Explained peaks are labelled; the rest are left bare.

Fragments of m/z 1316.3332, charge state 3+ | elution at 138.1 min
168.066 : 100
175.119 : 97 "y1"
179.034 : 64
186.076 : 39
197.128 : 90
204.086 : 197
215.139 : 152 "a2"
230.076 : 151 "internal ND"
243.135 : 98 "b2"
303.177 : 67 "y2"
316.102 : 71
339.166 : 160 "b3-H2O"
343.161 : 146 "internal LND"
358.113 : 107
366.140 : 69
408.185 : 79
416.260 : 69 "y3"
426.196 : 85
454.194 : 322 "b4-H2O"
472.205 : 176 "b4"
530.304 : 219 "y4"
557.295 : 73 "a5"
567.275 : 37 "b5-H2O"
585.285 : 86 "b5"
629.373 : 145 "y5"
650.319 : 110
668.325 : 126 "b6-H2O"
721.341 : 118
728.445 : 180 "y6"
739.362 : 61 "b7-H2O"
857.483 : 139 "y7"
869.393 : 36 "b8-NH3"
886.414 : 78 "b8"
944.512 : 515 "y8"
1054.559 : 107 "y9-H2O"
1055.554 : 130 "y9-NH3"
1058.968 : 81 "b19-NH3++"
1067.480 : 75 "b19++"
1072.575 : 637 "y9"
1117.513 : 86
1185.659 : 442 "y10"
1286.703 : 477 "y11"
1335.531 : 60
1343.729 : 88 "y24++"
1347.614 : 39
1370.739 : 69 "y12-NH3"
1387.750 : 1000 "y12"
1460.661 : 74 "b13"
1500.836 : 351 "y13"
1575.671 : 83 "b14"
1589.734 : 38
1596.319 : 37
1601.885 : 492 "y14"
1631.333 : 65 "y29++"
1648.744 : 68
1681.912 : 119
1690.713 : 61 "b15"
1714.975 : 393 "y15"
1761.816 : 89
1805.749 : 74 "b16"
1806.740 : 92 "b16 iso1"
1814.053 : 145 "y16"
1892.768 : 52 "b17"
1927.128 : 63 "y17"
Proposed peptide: ELNDLTAEMEDKADDDSKLVLTITTLQSEVVNLQR [0.99]
Calculated monoisotopic mass: 3945.9729 Da | Mass error: +1.2 ppm | Bond coverage: 28 of 34 | Order taken from the database: E1-L2, N3-D4, A7-E8, M9-D11, K12-A13

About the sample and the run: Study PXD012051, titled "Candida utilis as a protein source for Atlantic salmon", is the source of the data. The sample was sourced from Salmo salar. The sample: material: blood plasma. The enzyme used for digestion was trypsin. Which instrument? Q Exactive.